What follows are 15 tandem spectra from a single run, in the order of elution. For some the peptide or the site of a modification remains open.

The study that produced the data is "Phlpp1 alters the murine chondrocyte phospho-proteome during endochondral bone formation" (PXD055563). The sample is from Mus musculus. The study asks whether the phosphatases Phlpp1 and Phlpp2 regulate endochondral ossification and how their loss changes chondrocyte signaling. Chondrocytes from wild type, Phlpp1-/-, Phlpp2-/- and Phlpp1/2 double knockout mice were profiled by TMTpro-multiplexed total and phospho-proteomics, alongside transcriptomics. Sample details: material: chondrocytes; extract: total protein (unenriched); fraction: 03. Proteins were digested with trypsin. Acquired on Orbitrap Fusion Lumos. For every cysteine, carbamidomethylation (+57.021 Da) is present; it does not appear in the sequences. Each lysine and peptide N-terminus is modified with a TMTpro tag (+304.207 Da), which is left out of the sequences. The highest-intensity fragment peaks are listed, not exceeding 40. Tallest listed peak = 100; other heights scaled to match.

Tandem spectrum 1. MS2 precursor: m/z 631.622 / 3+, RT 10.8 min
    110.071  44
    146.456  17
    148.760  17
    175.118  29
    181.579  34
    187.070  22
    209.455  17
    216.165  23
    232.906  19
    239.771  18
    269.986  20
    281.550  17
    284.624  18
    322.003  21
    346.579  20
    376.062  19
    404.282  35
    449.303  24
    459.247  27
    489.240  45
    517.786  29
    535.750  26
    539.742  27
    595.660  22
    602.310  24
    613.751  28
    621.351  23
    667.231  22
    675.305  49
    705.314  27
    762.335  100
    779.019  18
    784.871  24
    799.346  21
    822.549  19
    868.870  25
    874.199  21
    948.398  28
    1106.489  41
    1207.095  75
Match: unidentified
Observed mass: 1891.844 Da

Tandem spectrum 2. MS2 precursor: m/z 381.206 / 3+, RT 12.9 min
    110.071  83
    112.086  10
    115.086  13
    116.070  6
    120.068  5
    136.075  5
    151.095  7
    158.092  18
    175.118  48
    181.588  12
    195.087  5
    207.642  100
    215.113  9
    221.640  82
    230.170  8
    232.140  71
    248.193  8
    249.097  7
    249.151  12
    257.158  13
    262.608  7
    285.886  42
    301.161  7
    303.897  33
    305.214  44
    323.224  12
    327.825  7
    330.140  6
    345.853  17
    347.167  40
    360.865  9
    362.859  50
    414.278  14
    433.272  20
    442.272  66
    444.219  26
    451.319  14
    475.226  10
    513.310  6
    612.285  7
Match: unassigned
Observed mass: 1140.596 Da

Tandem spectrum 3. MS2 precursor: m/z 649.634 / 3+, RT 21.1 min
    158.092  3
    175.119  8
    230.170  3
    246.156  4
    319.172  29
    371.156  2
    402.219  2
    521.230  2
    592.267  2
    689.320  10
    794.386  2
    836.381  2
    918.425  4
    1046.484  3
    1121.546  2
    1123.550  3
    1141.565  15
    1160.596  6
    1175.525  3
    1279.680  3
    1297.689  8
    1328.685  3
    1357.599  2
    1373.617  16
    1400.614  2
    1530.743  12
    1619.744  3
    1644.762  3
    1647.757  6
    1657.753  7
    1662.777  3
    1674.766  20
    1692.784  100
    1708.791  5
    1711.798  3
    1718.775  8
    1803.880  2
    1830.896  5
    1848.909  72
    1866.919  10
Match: no confident match
Observed mass: 1945.880 Da

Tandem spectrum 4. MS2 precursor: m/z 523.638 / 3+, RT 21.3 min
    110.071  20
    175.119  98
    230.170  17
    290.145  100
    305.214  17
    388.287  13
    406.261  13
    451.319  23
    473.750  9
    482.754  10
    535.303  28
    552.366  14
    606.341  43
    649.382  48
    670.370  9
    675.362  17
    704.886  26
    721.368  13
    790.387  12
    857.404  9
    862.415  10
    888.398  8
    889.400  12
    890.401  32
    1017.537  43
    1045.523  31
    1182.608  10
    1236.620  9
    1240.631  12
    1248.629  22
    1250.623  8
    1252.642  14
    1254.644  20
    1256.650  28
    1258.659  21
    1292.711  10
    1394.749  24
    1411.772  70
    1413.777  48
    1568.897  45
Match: no confident match
Observed mass: 1567.892 Da

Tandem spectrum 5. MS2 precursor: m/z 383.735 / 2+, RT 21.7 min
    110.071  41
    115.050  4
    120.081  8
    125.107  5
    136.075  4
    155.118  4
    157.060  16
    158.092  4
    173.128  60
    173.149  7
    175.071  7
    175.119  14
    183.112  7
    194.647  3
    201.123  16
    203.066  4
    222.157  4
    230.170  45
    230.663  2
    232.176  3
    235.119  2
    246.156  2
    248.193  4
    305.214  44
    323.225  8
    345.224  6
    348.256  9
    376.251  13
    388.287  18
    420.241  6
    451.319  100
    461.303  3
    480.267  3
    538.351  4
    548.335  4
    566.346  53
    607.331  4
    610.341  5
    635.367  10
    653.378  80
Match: not identified
Observed mass: 765.455 Da

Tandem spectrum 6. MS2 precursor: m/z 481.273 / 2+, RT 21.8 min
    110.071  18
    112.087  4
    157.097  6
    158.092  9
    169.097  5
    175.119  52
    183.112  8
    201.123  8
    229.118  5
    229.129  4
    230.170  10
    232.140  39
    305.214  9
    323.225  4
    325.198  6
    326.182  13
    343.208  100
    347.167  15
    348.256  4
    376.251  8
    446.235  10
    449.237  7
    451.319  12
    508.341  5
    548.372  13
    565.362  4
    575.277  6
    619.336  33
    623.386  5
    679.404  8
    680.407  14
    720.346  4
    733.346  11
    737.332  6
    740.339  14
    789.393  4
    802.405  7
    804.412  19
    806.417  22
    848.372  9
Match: no peptide assigned
Observed mass: 960.531 Da

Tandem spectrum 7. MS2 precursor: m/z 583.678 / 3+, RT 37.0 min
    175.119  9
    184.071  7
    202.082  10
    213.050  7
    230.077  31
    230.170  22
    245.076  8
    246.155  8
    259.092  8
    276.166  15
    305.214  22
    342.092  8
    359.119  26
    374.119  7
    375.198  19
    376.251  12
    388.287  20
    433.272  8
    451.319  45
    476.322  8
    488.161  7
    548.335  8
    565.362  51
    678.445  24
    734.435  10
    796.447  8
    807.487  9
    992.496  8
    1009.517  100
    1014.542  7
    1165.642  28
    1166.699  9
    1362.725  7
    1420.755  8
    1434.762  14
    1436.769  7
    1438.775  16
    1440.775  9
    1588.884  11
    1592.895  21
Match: SKETDEK
How sure: tentative
Observed mass: 1748.012 Da
Explained peaks: [(451.319, "y1"), (305.214, "intact tag"), (796.447, "y4")]

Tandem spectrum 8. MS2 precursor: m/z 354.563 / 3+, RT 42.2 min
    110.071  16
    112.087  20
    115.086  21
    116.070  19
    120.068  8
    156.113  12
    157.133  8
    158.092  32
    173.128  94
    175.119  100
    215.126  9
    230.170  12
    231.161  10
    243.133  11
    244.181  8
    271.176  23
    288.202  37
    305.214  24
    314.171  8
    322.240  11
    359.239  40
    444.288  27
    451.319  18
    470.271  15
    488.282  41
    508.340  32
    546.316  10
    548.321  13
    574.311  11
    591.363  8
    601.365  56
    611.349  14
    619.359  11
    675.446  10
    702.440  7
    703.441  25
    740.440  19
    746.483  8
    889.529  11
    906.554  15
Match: unassigned
Observed mass: 1060.667 Da

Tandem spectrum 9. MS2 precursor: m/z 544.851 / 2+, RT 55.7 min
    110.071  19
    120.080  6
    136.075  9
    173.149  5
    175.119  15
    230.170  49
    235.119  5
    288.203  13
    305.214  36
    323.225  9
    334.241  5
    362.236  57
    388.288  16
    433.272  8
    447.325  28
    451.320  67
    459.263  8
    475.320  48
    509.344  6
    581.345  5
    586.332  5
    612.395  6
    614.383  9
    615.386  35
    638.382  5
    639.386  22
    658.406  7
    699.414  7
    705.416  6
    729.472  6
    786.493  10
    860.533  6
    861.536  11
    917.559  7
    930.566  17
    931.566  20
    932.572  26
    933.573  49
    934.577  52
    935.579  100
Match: unidentified
Observed mass: 1087.687 Da

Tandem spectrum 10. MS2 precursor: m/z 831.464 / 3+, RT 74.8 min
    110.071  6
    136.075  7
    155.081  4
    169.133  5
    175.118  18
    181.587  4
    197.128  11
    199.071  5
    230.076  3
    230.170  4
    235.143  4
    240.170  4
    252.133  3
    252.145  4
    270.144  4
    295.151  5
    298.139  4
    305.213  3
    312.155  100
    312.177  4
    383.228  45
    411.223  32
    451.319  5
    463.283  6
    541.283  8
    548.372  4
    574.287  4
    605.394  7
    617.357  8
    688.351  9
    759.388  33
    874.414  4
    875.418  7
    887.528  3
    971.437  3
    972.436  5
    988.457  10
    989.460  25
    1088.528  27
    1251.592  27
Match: GTPGPPGQPGIGGIDGPQGPK
How sure: good
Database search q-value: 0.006
From protein: Collagen alpha-1(XI) chain (Col11a1, Q61245)
Observed mass: 2491.370 Da
Explained peaks: [(617.357, "b4"), (605.394, "y3"), (463.283, "b2"), (451.319, "y1"), (548.372, "y2"), (887.528, "y6"), (305.213, "intact tag")]

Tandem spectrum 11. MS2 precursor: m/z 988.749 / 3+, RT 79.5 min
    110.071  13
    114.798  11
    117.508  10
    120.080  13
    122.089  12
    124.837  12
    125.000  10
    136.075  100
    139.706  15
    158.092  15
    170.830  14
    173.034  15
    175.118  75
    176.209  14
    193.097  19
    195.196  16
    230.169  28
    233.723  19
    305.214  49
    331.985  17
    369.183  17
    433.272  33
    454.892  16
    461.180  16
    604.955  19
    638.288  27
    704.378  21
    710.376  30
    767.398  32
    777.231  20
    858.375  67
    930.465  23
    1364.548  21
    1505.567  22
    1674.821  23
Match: GAYGGGYGGYDDYGGYNDGYGFGSDR
How sure: good
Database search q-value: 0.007
From protein: Heterogeneous nuclear ribonucleoprotein H2 (Hnrnph2, P70333)
Observed mass: 2963.225 Da
Explained peaks: [(136.075, "Imm-Y"), (175.118, "y1"), (858.375, "y8"), (305.214, "intact tag"), (433.272, "b2"), (767.398, "b6"), (710.376, "b5"), (638.288, "y6"), (930.465, "b7"), (1364.548, "y13"), (158.092, "y1-NH3"), (120.080, "Imm-F")]

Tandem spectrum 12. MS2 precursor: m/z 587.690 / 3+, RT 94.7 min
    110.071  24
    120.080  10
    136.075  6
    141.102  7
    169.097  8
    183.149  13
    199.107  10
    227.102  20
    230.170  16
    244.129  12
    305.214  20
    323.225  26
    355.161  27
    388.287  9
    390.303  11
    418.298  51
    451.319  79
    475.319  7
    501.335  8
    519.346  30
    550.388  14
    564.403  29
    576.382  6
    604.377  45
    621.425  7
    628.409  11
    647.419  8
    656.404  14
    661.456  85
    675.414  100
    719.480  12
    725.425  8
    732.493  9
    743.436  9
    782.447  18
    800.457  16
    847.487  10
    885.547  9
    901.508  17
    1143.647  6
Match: no reliable match
Observed mass: 1760.048 Da

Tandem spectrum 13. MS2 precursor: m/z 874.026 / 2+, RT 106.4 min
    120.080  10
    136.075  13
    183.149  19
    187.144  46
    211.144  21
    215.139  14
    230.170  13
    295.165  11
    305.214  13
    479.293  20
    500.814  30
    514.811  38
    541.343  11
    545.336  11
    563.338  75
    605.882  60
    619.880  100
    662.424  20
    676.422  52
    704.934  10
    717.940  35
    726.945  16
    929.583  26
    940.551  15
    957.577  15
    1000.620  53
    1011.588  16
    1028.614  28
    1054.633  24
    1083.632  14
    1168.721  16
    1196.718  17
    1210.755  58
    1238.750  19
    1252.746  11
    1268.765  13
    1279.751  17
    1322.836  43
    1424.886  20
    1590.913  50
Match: unassigned
Observed mass: 1746.037 Da

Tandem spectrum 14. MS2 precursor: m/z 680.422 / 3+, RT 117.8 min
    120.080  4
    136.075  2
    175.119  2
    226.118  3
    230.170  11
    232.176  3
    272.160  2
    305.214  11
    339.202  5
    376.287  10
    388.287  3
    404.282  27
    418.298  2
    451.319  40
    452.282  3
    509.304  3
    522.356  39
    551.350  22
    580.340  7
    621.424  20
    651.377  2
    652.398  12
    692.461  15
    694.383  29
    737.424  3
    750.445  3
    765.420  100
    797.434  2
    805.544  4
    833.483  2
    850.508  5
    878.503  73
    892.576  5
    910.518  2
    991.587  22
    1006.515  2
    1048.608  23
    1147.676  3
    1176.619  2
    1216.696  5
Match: unidentified
Observed mass: 2038.244 Da

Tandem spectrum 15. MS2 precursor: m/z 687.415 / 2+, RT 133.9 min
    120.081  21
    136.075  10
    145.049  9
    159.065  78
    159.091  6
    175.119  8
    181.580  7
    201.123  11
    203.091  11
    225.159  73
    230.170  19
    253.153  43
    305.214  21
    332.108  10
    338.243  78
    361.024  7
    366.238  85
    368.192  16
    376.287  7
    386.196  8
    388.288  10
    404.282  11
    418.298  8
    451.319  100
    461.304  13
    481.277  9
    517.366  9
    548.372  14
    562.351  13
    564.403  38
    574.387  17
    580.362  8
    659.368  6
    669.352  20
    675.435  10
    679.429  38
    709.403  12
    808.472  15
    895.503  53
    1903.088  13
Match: not identified
Observed mass: 1372.815 Da